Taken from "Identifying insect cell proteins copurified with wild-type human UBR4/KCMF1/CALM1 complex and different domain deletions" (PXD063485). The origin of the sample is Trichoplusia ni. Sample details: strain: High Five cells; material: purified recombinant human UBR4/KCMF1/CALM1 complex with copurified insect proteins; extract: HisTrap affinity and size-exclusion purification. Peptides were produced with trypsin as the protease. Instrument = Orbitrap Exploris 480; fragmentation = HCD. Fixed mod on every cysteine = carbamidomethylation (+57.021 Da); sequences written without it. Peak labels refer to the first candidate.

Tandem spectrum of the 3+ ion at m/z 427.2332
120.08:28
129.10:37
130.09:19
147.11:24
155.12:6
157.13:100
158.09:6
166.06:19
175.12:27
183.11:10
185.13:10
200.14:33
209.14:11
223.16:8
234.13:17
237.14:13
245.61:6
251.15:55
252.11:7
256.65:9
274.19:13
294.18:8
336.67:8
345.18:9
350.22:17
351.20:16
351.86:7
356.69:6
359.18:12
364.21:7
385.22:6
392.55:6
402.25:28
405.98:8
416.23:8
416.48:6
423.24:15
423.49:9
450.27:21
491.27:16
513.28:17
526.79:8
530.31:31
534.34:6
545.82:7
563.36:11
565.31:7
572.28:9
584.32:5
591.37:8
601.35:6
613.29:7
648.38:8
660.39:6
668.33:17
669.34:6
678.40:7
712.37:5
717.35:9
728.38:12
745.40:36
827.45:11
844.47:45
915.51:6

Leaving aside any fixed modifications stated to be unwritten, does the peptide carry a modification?
No reportable modification.

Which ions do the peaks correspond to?
120.08 immonium F; 129.10 y1-18; 130.09 y1-17; 147.11 y1; 200.14 a2; 294.18 y2; 350.22 internal HLV; 351.20 y3; 359.18 b6^2; 450.27 y4; 526.79 y9^2; 563.36 y5; 717.35 b6; 915.51 y8

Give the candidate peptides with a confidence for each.
- NLHNTHLVGFK	very strong, 99%

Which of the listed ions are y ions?
y1, y2, y3, y4, y5, y8 and y9.

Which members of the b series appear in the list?
b6.

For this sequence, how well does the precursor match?
The theoretical value, m/z 427.2350, yields a relative error of -4.3 ppm.

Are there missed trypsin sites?
None were missed.